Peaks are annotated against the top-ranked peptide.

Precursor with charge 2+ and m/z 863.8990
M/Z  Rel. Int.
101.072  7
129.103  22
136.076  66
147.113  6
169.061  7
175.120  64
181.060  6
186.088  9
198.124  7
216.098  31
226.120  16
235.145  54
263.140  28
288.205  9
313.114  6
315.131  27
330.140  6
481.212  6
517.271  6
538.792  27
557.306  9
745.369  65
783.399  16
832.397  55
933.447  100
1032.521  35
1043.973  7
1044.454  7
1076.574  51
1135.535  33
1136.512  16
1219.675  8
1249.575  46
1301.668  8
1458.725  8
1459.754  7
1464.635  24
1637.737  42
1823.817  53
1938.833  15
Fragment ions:
175.120: y1 +R
517.271: y4 +NID
745.369: y6 +PM
832.397: y7 +S
933.447: y8 +T
1032.521: y9 +V
1135.535: y10 +C
1249.575: y11 +N
263.140: b2 +YV
235.145: a2
216.098: int(SQ)
330.140: int(SQN)
101.072: Imm-Q
136.076: Imm-Y
Peptide: YVSQNCVTSPMNIDR
Confidence: 0.99
PTMs: none
Precursor error: +1.2 ppm
Intensity explained: 59%
Protein match: Histone-lysine N-methyltransferase EHMT1 (EHMT1, Q9H9B1)
Protein positions: 1040-1054
Observed mass: 1725.783 Da
Order not shown by the fragments: Y1-V2, S3-Q4, P10-M11, N12-D14

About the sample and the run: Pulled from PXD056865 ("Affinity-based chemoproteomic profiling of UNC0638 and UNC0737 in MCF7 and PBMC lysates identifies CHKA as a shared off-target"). The sample was obtained from Homo sapiens. Experimental condition: strain: MCF7; material: whole cell lysate; extract: affinity pull-down on immobilised UNC0965 (biotinylated UNC0638). Proteolytic enzyme: trypsin. Recorded on Q Exactive. The peak lists were processed by MaxQuant, which moves fragments of known charge to their 1+ m/z.